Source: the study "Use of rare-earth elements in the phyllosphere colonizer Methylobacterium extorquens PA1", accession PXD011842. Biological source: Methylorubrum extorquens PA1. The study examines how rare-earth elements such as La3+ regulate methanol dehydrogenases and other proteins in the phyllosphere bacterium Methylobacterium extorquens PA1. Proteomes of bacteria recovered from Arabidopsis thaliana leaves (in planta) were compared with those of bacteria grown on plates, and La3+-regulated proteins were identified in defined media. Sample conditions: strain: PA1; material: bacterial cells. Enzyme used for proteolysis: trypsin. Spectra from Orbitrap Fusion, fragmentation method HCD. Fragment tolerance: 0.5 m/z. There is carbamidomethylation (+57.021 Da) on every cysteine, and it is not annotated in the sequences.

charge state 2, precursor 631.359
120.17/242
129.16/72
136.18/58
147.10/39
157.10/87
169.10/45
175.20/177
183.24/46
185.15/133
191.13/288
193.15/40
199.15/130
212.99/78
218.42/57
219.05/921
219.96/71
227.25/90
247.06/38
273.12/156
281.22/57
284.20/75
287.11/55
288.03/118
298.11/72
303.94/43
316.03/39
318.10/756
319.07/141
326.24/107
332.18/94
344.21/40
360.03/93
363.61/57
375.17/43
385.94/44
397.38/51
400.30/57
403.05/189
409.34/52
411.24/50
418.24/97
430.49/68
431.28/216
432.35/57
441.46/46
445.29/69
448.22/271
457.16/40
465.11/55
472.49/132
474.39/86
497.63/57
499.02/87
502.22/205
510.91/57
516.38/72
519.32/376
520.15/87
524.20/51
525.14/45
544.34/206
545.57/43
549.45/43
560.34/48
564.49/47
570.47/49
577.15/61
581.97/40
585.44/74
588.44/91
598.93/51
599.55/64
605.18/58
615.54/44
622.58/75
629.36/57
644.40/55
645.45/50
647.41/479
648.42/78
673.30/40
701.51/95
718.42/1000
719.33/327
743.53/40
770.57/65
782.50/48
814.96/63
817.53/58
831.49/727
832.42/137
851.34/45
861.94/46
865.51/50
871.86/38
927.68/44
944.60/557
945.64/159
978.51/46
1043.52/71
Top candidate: AFVLLAQACLR - near certain, 99%
Molecular formula: C57H96N16O14S
Theoretical neutral mass: 1260.7013 Da
Matched intensity: 61%
Neutral mass: 1260.703 Da
Order not shown by the fragments: A1-F2, C9-L10
Fragment ions:
  175.20 y1
  448.22 y3
  519.32 y4
  647.41 y5
  718.42 y6
  360.03 y6^2
  831.49 y7
  944.60 y8
  219.05 b2
  318.10 b3
  431.28 b4
  544.34 b5
  615.54 b6
  743.53 b7
  157.10 y1-H2O
  502.22 y4-NH3
  629.36 y5-H2O
  191.13 a2
  516.38 a5
  120.17 F immonium
  432.35 b4 M+1
  520.15 y4 M+1
  648.42 y5 M+1
  719.33 y6 M+1
  832.42 y7 M+1
  945.64 y8 M+1